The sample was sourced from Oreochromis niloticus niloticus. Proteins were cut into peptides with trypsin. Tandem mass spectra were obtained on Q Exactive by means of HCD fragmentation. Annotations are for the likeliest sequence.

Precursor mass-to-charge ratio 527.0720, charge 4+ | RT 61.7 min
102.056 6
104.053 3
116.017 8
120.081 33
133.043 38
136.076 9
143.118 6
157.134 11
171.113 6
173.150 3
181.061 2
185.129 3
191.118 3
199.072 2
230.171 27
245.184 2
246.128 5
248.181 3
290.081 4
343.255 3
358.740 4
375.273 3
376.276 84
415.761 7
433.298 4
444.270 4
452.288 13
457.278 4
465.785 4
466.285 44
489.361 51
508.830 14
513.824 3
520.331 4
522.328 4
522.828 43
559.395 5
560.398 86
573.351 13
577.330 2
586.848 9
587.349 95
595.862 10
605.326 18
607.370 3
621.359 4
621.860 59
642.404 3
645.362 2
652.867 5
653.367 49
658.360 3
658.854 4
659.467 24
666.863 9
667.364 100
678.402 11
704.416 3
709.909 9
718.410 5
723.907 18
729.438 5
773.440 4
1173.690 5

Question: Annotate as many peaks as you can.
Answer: [(376.276, "y1"), (489.361, "y2"), (245.184, "y2²⁺"), (560.398, "y3"), (659.467, "y4"), (358.740, "b2²⁺"), (415.761, "b3²⁺"), (466.285, "b4²⁺"), (522.828, "b5²⁺"), (1173.690, "b6"), (587.349, "b6²⁺"), (667.364, "b7²⁺"), (723.907, "b8²⁺"), (773.440, "b9²⁺"), (457.278, "b4-H2O²⁺"), (513.824, "b5-H2O²⁺"), (658.360, "b7-H2O²⁺"), (658.854, "b7-NH3²⁺"), (143.118, "internal-VA-CO"), (157.134, "internal-AI-CO"), (171.113, "internal-VA"), (185.129, "internal-AI"), (290.081, "internal-EC(+57.02)"), (102.056, "E immonium"), (133.043, "C(cam) immonium"), (230.171, "tag ion")]

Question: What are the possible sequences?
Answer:
  (+229.16)-K(+229.16)ENTLEC(+57.02)IVAIK(+229.16) | 0.99

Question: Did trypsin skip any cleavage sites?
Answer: 1, after K1.

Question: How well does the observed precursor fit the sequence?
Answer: The calculated m/z is 527.0706, so the error is +2.6 ppm.

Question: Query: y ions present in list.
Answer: y1, y2, y3 and y4.

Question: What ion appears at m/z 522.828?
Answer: The signal at m/z 522.828 is annotated b5²⁺: the first 5 residues (KENTL), charge 2+.